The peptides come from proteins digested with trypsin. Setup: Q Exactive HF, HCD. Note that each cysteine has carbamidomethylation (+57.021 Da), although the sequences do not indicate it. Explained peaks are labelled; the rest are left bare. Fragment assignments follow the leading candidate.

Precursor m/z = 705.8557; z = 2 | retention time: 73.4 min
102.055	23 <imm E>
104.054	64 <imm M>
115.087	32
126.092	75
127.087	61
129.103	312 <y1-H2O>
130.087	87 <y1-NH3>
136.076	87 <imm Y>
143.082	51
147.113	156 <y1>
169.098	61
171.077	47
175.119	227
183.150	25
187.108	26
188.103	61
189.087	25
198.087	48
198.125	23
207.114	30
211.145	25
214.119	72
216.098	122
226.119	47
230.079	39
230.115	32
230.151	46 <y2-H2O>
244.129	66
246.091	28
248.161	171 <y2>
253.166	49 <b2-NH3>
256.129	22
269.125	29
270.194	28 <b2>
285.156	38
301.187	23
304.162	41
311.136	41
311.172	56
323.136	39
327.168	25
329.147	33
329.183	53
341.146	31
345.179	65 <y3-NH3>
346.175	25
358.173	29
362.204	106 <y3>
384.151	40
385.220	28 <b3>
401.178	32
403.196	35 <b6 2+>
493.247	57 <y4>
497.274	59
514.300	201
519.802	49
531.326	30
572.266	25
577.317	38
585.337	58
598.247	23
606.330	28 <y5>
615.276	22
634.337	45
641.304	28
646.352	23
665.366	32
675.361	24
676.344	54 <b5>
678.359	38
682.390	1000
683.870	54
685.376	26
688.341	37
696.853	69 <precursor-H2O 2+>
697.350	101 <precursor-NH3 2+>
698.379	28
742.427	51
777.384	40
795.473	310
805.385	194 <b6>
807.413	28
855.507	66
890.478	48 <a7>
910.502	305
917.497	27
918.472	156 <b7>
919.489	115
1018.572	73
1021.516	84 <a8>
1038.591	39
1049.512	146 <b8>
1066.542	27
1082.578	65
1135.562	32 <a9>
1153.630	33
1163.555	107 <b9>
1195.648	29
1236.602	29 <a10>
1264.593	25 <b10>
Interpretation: LRDYQELMNTK - 99%
PTMs: none
Monoisotopic mass: 1409.6973 Da
Error: -0.3 ppm
Matched intensity: 33%
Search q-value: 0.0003
Specificity: one end was not made by the enzyme